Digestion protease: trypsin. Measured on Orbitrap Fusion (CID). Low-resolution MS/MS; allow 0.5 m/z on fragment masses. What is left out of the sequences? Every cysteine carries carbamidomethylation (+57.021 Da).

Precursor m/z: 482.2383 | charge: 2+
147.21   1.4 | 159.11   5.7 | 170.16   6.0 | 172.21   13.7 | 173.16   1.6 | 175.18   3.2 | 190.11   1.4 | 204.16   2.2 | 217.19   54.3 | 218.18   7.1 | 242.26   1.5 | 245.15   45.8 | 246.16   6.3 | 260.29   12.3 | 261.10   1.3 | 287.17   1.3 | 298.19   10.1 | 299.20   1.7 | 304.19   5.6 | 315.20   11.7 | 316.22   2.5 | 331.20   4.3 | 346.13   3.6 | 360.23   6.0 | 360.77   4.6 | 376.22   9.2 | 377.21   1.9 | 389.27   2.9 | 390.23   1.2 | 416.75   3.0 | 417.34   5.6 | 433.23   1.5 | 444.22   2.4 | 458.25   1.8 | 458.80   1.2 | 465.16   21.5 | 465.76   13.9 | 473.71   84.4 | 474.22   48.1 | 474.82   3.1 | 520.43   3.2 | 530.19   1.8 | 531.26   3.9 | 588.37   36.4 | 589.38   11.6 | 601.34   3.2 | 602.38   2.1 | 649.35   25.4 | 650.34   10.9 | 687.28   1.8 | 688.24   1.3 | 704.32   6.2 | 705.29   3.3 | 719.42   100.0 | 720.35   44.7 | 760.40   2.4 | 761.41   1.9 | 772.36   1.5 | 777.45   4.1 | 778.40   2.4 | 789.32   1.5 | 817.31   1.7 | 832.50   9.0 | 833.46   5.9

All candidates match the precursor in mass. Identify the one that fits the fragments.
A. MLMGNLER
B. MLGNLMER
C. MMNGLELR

Chosen: A (MLMGNLER). The matched b and y ions number 13 for A, 9 for B and 7 for C.

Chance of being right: 99%
Marked peaks:
175.18	y1 +R
304.19	y2 +E
417.34	y3 +L
531.26	y4 +N
588.37	y5 +G
719.42	y6 +M
360.23	y6++
832.50	y7 +L
416.75	y7++
245.15	b2 +ML
376.22	b3 +M
433.23	b4 +G
217.19	a2
473.71	precursor-H2O++
474.22	precursor-NH3++
377.21	b3 isotope
589.38	y5 isotope
720.35	y6 isotope
833.46	y7 isotope